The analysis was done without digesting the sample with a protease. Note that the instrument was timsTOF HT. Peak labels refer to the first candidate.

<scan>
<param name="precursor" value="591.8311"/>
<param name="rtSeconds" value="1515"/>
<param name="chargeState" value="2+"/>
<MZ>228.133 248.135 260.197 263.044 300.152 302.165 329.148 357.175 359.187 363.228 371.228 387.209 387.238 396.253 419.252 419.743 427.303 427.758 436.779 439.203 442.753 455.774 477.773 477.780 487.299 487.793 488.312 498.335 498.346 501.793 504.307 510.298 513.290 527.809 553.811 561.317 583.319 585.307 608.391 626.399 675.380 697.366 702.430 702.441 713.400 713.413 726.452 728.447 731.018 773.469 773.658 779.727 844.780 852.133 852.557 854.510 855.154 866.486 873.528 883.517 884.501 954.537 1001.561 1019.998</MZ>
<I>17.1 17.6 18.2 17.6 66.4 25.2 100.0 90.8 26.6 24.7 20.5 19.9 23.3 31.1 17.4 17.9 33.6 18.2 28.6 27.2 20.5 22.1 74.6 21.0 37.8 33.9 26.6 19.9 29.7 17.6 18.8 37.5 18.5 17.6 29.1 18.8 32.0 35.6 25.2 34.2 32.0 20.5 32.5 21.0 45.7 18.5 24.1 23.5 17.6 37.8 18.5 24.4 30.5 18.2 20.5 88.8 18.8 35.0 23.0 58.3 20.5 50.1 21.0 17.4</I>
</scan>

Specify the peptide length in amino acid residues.
10 amino acid residues.

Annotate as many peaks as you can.
int. VAG	228.133
b3	300.152
y2	329.148
b4	357.175
b8-17(2+)	419.252
int. GLKK	427.303
b8(2+)	427.758
y8(2+)	477.773
prec-17(2+)	583.319
y4	585.307
y5	713.400
b7	726.452
b8	854.510
y7-17	866.486
y7	883.517
y8	954.537
b9	1001.561

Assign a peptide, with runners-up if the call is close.
(+42.01)-SVAGLKKQFY 0.99